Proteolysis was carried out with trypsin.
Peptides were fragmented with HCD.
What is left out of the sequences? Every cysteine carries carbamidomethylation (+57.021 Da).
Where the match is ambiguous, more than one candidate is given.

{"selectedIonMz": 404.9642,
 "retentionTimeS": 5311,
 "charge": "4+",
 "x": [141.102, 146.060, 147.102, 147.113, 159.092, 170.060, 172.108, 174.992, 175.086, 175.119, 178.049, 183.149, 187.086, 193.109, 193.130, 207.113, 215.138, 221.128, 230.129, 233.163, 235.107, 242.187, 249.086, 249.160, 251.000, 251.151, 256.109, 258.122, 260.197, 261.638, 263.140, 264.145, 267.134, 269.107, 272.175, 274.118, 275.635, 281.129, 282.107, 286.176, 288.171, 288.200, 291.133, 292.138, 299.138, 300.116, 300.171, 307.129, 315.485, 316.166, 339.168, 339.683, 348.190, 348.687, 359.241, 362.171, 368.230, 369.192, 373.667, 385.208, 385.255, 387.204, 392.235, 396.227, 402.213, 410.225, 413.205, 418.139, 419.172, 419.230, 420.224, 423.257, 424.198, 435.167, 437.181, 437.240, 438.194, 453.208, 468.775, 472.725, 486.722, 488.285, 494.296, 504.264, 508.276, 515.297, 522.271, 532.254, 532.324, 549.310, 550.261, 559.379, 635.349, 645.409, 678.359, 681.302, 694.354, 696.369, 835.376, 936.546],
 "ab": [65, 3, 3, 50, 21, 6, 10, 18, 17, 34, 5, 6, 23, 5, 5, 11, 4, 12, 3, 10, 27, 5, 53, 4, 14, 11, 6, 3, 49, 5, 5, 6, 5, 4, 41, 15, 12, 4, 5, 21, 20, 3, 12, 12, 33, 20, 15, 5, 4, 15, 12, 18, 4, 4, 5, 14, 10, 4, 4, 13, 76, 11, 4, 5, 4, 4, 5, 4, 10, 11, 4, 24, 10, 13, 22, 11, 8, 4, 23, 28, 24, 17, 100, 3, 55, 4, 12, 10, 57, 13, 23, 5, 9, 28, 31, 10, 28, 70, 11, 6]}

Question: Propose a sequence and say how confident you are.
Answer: PSDIHMPGHIFPIR
Reliability: almost certain, 99%

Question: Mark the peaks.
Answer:
| m/z | ion |
|---|---|
| 175.119 | y1 |
| 193.130 | y3++ |
| 275.635 | b5++ |
| 282.107 | b3-H2O |
| 288.200 | y2 |
| 292.138 | internal PGH |
| 300.116 | b3 |
| 368.230 | y3-NH3 |
| 385.208 | a4 |
| 385.255 | y3 |
| 402.213 | y10+++ |
| 413.205 | b4 |
| 453.208 | internal SDIH |
| 468.775 | y8++ |
| 486.722 | b9++ |
| 515.297 | y4-NH3 |
| 532.254 | b5-H2O |
| 532.324 | y4 |
| 550.261 | b5 |
| 645.409 | y5 |
| 681.302 | b6 |
| 835.376 | b8 |
| 936.546 | y8 |

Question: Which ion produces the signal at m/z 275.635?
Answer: m/z 275.635 corresponds to b5++, i.e. the first 5 residues (PSDIH), charge 2+.

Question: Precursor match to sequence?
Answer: Error -1.0 ppm vs. calculated m/z 404.9646.